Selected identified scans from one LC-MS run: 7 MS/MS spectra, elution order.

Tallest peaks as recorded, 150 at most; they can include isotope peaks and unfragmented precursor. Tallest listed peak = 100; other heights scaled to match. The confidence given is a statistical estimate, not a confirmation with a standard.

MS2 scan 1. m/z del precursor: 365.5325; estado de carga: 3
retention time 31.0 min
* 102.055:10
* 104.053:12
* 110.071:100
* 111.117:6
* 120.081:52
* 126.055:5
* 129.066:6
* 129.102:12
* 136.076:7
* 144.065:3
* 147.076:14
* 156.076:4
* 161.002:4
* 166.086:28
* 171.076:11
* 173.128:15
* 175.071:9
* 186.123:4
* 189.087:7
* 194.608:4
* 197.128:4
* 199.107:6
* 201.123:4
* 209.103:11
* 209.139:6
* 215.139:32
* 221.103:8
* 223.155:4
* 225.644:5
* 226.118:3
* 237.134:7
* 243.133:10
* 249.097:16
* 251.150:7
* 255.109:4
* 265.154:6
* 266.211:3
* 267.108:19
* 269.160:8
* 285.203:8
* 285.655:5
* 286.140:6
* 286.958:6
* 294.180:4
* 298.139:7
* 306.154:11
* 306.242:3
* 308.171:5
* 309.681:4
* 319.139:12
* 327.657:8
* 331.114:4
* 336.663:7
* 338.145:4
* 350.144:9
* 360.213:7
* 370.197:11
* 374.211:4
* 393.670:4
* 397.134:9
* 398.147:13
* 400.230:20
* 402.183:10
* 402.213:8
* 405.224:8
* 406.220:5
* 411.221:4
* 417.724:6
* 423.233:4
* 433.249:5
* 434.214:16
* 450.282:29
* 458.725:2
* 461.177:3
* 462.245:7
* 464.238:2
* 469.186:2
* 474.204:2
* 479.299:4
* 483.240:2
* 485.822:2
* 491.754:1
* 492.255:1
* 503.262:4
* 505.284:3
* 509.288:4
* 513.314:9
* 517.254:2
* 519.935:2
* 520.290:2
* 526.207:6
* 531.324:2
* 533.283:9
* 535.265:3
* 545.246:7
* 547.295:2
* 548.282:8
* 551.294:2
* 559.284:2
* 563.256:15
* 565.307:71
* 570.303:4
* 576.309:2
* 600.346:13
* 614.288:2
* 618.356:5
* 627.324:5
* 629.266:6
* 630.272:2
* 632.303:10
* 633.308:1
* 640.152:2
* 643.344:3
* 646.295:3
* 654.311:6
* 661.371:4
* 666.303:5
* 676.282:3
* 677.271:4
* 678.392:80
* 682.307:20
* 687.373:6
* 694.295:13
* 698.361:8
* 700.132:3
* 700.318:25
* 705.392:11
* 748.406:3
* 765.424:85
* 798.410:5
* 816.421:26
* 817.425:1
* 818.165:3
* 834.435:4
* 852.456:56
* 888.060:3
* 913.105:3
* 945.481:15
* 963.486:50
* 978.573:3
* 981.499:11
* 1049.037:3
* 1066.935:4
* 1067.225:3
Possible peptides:
  LESSLDRKF (secure)
Theoretical neutral mass: 1093.5768 Da | Error: -1.0 ppm | Protein: Regulation of nuclear pre-mRNA domain-containing protein 2 (RPRD2, Q5VT52)
Ions assigned: imm E 102.06; imm F 120.08; internal SS-CO 147.08; y(1) 166.09; internal SL-CO 173.13; internal SS 175.07; internal SL 201.12; a(2) 215.14; y(3) 2+ 225.64; b(2) 243.13; internal RK 285.20; y(2) 294.18; y(6)-H2O 2+ 374.21; internal DRK 400.23; y(7)-H2O 2+ 417.72; y(3) 450.28; internal LDRK 513.31; y(4)-H2O 547.30; y(4)-NH3 548.28; y(4) 565.31; y(5)-NH3 661.37; y(5) 678.39; y(6) 765.42; y(7) 852.46; y(8)-H2O 963.49; y(8) 981.50

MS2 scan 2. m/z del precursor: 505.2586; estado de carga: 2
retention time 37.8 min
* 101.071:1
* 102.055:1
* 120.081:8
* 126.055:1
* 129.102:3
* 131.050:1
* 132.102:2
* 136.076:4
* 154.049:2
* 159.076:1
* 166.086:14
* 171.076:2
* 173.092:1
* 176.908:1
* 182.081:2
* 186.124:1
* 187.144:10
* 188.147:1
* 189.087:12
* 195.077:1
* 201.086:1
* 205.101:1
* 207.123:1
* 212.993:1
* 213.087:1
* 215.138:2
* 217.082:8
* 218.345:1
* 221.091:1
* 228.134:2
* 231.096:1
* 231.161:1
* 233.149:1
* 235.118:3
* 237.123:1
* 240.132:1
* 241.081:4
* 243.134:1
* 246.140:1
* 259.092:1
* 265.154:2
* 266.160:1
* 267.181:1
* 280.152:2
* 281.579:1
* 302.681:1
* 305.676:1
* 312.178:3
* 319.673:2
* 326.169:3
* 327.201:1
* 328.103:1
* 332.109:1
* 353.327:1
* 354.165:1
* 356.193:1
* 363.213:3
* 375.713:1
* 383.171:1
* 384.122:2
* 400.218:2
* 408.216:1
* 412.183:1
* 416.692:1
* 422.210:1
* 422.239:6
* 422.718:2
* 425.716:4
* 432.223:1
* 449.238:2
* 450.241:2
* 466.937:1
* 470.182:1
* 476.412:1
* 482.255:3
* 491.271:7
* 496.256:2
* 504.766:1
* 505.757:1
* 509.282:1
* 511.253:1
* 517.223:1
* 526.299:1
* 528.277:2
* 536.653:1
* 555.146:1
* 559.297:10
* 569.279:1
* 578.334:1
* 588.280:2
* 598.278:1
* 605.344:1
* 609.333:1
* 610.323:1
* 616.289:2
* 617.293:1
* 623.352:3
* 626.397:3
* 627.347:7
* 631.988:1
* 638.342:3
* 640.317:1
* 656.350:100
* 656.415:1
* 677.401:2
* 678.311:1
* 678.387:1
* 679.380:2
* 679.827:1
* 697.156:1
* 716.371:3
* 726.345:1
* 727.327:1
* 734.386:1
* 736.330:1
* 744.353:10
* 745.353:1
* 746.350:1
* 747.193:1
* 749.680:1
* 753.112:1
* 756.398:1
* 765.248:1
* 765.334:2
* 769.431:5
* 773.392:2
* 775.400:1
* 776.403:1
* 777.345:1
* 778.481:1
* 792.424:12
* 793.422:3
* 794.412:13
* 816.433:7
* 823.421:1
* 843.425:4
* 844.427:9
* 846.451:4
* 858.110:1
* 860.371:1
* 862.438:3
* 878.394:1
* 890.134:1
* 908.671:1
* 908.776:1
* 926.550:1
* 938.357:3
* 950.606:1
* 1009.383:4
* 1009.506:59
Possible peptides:
  (pyro)-QEIPHKGAF (secure)
Theoretical neutral mass: 1008.5029 Da | Error: -0.2 ppm | Protein: Serine/threonine-protein phosphatase 6 catalytic subunit (PPP6C, O00743)
Ions assigned: imm Q 101.07; imm E 102.06; imm F 120.08; y(1) 166.09; internal KG 186.12; internal PH-CO 207.12; a(2) 213.09; internal EI-CO 215.14; internal PH 235.12; y(2) 237.12; b(2) 241.08; internal EI 243.13; internal HK 266.16; y(5) 2+ 280.15; a(3) 326.17; b(3) 354.17; internal PHK 363.21; y(4) 422.24; b(8) 2+ 422.72; internal PHKGA 491.27; prec-H2O 2+ 496.26; y(5) 559.30; b(5) 588.28; y(6) 656.35; b(6) 716.37; y(7) 769.43; b(7) 773.39; a(8) 816.43; b(8) 844.43; prec 1009.51
Probable co-eluting peptide: SEDGKVQVF, charge 2, m/z 504.75; its peaks: b(2) 217.08; y(2) 265.15; b(3) 332.11; b(5) 517.22; b(6) 616.29; y(6) 677.40; b(7) 744.35; y(7) 792.42

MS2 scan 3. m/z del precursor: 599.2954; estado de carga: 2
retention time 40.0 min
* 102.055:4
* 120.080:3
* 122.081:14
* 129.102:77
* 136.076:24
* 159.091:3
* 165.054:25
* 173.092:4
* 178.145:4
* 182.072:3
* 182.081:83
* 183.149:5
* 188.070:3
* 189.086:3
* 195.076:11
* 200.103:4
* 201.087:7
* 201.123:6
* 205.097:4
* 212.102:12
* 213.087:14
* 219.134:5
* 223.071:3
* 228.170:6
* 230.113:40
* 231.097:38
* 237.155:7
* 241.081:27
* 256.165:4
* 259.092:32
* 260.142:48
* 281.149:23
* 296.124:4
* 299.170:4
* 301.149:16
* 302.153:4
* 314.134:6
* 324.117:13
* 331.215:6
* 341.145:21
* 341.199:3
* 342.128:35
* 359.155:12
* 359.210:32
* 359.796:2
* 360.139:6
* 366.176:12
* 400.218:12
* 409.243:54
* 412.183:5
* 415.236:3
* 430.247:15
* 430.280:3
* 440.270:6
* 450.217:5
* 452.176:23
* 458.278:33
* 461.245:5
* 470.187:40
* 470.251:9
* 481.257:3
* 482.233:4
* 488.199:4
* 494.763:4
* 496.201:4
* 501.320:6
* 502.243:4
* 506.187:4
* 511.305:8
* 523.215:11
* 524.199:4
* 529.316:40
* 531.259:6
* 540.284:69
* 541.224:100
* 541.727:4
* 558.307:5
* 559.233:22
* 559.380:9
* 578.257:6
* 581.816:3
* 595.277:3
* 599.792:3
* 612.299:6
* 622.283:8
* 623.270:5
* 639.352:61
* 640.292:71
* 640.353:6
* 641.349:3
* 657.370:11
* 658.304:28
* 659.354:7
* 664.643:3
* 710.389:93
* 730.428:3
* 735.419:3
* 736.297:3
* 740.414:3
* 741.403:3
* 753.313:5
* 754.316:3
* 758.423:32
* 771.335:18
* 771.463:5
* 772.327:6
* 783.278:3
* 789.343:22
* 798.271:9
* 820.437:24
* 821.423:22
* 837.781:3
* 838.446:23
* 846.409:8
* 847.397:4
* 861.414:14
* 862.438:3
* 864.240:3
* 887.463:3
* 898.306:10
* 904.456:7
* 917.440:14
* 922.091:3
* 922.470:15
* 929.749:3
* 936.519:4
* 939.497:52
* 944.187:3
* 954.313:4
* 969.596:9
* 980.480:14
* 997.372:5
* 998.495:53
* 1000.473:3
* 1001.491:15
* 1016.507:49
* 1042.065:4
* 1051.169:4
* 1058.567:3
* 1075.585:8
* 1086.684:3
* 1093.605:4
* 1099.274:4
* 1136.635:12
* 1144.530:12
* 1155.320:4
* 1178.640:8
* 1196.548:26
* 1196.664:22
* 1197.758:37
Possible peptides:
  EETQAVMKVY (secure)
Theoretical neutral mass: 1196.5747 Da | Error: +1.3 ppm | Protein: E3 ubiquitin-protein ligase MYCBP2 (MYCBP2, O75592)
Ions assigned: a(1) 102.06; imm Y 136.08; y(1) 182.08; internal QA 200.10; internal TQ-H2O 212.10; internal KV 228.17; internal TQ 230.11; a(2) 231.10; b(2)-H2O 241.08; b(2) 259.09; internal MK 260.14; y(2) 281.15; internal QAV 299.17; internal TQA 301.15; internal AVM 302.15; internal ETQ-H2O 341.15; b(3)-H2O 342.13; internal ETQ 359.16; internal VMK 359.21; b(3) 360.14; internal TQAV 400.22; y(3) 409.24; internal AVMK 430.25; b(8)-H2O 2+ 450.22; internal VMKV 458.28; y(8)-H2O 2+ 461.25; b(4)-H2O 470.19; y(8) 2+ 470.25; b(4) 488.20; y(4) 540.28; b(5)-H2O 541.22; b(5) 559.23; y(5) 639.35; b(6)-H2O 640.29; y(5) 13C 640.35; b(6) 658.30; y(6) 710.39; b(7)-H2O 771.34; b(7) 789.34; y(7)-NH3 821.42; y(7) 838.45; b(8) 917.44; y(8)-NH3 922.47; y(8) 939.50; b(9)-H2O 998.50; b(9) 1016.51

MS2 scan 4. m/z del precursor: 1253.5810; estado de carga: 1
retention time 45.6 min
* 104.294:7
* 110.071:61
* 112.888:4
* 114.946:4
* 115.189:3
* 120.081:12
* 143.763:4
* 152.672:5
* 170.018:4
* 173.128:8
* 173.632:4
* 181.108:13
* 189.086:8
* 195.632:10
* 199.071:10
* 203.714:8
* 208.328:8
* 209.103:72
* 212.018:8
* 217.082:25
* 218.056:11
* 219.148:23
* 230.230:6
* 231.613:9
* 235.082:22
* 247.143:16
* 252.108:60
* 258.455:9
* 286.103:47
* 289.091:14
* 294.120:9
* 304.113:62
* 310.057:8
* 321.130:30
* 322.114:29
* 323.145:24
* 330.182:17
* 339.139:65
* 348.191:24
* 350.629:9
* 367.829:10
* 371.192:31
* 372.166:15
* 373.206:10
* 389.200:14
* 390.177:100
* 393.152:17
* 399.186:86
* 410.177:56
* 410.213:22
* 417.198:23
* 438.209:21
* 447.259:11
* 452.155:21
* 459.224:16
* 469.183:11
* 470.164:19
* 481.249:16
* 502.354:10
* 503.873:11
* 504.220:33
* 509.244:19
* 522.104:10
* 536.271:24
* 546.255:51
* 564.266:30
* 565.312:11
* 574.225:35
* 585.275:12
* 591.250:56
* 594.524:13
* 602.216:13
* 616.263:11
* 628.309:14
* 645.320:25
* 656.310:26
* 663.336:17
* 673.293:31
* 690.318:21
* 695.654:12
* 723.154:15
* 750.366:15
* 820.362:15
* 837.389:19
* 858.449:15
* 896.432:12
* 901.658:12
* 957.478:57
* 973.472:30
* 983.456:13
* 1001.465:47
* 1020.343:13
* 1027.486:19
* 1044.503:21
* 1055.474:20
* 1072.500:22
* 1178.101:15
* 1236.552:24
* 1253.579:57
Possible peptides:
  SESLFVSNHAY (secure)
Theoretical neutral mass: 1252.5724 Da | Error: +1.0 ppm | Protein: Fructose-bisphosphate aldolase A (ALDOA, P04075)
Ions assigned: imm H 110.07; imm F 120.08; a(2) 189.09; b(2) 217.08; b(3) 304.11; internal SNH-H2O 321.13; internal NHA 323.15; internal SLF-H2O 330.18; internal SNH 339.14; internal SLF 348.19; y(3)-H2O 372.17; a(4) 389.20; y(3) 390.18; internal SNHA 410.18; b(4) 417.20; internal VSNH 438.21; internal SLFV 447.26; y(4) 504.22; a(5) 536.27; b(5)-H2O 546.26; b(5) 564.27; y(5)-NH3 574.23; y(5) 591.25; b(6)-H2O 645.32; b(6) 663.34; y(6)-NH3 673.29; y(6) 690.32; b(7) 750.37; y(7)-NH3 820.36; y(7) 837.39; a(9) 973.47; b(9)-H2O 983.46; b(9) 1001.47; a(10) 1044.50; b(10)-NH3 1055.47; b(10) 1072.50; prec-NH3 1236.55; prec 1253.58

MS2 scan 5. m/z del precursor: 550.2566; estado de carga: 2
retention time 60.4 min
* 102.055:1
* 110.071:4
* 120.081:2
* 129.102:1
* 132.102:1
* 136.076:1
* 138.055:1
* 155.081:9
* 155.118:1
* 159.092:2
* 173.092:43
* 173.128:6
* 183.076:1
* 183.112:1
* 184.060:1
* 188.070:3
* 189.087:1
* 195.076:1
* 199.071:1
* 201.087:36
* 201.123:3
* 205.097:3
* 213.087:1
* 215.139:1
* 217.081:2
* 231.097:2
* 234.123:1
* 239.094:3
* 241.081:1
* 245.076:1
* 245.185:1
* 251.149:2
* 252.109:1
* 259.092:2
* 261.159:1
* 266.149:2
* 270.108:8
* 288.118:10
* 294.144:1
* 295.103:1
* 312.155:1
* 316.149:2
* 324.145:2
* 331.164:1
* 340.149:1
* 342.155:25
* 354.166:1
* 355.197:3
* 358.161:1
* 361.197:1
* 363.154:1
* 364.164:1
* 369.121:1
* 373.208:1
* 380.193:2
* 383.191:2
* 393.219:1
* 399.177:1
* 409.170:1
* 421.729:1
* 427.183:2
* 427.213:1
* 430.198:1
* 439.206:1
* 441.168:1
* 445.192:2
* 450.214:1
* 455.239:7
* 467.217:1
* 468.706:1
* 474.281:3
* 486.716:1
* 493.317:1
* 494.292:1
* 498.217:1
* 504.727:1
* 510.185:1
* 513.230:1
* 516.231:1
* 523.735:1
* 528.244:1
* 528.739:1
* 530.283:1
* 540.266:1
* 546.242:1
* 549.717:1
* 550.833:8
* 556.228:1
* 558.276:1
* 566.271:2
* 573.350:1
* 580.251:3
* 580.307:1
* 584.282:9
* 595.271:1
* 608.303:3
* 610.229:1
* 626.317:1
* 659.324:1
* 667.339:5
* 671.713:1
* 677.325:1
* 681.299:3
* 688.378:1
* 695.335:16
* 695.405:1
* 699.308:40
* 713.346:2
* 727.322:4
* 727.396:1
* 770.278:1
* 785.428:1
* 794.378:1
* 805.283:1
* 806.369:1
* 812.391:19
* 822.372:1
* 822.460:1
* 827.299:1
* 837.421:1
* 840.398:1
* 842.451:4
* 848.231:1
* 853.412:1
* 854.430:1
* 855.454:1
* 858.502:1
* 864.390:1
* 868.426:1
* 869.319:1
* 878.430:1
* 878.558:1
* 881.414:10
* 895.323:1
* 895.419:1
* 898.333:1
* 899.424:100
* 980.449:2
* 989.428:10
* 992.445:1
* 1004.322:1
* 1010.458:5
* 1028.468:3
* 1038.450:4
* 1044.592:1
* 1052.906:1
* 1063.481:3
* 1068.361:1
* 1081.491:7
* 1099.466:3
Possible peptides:
  AESLDELHW (secure)
Theoretical neutral mass: 1098.4982 Da | Error: +0.4 ppm | Protein: Mannosyl-oligosaccharide glucosidase (MOGS, Q13724)
Ions assigned: imm E 102.06; imm H 110.07; imm W 159.09; a(2) 173.09; internal SL-CO 173.13; b(2)-H2O 183.08; internal SL-H2O 183.11; internal ES-CO 189.09; internal ES-H2O 199.07; b(2) 201.09; internal SL 201.12; y(1) 205.10; internal ES 217.08; internal DE 245.08; internal LH 251.15; b(3)-H2O 270.11; b(3) 288.12; internal SLD 316.15; y(2)-H2O 324.15; internal LDE-H2O 340.15; y(2) 342.16; internal LDE 358.16; internal ELH 380.19; b(4)-H2O 383.19; b(8)-H2O 2+ 439.21; internal ESLD 445.19; y(7) 2+ 450.21; y(3) 455.24; b(5)-H2O 498.22; b(5) 516.23; y(4)-H2O 566.27; y(4) 584.28; y(5)-H2O 681.30; y(5) 699.31; y(6)-H2O 794.38; y(6) 812.39; y(7)-H2O 881.41; b(8) 895.42; y(7) 899.42; y(8)-H2O 1010.46; y(8) 1028.47
Probable co-eluting peptide: EEGPDVLRW, charge 2, m/z 550.77; its peaks: b(2) 259.09; y(2) 361.20; y(3) 474.28; y(4) 573.35; y(5) 688.38; y(6) 785.43; y(7) 842.45

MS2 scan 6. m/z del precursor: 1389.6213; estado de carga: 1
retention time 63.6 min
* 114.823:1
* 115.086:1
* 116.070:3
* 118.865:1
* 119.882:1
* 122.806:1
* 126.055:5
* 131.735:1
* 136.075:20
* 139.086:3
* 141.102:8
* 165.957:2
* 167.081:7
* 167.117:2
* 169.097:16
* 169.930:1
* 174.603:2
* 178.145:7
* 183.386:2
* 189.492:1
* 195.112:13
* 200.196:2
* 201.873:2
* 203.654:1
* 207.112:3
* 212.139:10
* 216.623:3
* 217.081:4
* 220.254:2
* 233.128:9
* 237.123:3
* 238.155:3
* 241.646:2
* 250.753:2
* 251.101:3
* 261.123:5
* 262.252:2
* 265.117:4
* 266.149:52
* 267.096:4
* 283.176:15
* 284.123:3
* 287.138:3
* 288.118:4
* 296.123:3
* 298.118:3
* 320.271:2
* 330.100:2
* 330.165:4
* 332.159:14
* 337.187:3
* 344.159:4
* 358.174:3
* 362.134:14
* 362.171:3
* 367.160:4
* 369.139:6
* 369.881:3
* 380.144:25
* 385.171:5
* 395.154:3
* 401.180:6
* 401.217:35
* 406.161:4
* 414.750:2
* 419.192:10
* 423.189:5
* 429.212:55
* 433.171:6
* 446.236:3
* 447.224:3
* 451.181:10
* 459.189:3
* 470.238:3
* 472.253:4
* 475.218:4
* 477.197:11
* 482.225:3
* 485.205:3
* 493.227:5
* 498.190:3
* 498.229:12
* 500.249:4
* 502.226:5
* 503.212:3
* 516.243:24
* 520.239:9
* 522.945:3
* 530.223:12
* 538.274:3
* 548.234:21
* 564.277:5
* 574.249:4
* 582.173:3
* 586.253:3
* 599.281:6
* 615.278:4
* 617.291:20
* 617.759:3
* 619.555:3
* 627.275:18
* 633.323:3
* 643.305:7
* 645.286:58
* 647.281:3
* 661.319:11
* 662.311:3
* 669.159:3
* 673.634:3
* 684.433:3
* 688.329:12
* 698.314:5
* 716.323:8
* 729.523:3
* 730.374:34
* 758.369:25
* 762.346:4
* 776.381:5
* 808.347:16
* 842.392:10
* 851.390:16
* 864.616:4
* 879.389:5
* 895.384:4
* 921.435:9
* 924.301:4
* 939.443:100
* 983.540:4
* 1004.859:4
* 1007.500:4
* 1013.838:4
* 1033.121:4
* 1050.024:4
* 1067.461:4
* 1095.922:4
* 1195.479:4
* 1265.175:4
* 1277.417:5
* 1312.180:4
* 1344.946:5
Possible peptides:
  YTDAPPAYSELY (secure)
Theoretical neutral mass: 1388.6136 Da | Error: +0.3 ppm | Protein: DAZ-associated protein 2 (DAZAP2, Q15038)
Ions assigned: imm Y 136.08; a(2) 237.12; b(2) 265.12; internal APP 266.15; internal DAP 284.12; internal TDA 288.12; internal SEL 330.17; internal PAY 332.16; internal APPA 337.19; b(3) 380.14; internal TDAP 385.17; internal PAYS 419.19; a(4) 423.19; internal PPAY 429.21; b(4) 451.18; y(4)-H2O 493.23; internal PPAYS 516.24; a(5) 520.24; b(5) 548.23; a(6) 617.29; b(6)-H2O 627.28; b(6) 645.29; internal PAYSEL 661.32; a(7) 688.33; b(7)-H2O 698.31; b(7) 716.32; y(7) 842.39; a(8) 851.39; b(8) 879.39; y(8)-H2O 921.44; y(8) 939.44

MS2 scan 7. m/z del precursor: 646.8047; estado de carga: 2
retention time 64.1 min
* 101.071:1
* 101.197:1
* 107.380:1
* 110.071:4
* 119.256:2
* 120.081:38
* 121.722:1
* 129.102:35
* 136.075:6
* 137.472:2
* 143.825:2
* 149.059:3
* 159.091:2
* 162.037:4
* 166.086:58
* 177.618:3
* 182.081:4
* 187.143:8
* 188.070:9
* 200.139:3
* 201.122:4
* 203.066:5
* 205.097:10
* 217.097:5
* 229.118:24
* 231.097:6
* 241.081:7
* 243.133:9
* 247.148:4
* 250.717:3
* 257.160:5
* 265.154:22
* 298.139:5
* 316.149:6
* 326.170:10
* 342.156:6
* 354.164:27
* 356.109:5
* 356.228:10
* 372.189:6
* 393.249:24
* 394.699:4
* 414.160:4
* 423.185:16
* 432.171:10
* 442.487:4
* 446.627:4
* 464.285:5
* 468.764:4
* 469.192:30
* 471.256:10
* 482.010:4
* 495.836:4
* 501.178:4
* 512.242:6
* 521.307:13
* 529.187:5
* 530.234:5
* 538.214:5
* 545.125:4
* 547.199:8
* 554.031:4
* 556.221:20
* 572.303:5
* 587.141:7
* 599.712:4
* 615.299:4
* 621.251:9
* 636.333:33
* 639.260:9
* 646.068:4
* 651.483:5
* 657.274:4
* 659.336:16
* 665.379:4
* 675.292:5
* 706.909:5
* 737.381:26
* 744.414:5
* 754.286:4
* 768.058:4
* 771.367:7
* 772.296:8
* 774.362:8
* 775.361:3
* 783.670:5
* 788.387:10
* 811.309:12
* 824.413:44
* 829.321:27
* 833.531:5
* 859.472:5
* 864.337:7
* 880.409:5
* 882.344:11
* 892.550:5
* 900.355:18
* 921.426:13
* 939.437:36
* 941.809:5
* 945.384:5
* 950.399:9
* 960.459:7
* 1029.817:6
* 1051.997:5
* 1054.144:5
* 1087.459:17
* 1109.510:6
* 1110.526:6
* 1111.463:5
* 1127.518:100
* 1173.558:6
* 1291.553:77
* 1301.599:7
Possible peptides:
  (pyro)-QELDSTDGAKVF (secure)
Theoretical neutral mass: 1291.5932 Da | Error: +1.3 ppm | Protein: Signal recognition particle subunit SRP54 (SRP54, P61011)
Ions assigned: imm Q 101.07; imm F 120.08; y(1) 166.09; internal AK 200.14; internal LD-CO 201.12; internal DS 203.07; internal LD 229.12; b(2) 241.08; internal EL 243.13; internal GAK 257.16; y(2) 265.15; internal LDS-H2O 298.14; internal LDS 316.15; a(3) 326.17; b(3) 354.16; internal GAKV 356.23; internal DGAK 372.19; y(3) 393.25; y(4) 464.29; b(4) 469.19; y(5) 521.31; b(5)-H2O 538.21; b(5) 556.22; y(6) 636.33; b(6)-H2O 639.26; b(6) 657.27; y(7) 737.38; b(7)-H2O 754.29; b(7) 772.30; b(8)-H2O 811.31; y(8) 824.41; b(8) 829.32; b(9)-H2O 882.34; b(9) 900.36; y(9)-H2O 921.43; y(9) 939.44; b(11)-H2O 1109.51; b(11) 1127.52

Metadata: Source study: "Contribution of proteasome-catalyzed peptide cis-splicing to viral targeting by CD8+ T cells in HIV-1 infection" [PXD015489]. Source species: Homo sapiens. Sample conditions: strain: C8166; material: T cell line cells; treatment: HIV-1 IIIB infection; extract: HLA class I-bound peptides (W6/32 immunoprecipitation). Digestion protocol: none (no protease). For these measurements the instrument was Orbitrap Fusion Lumos.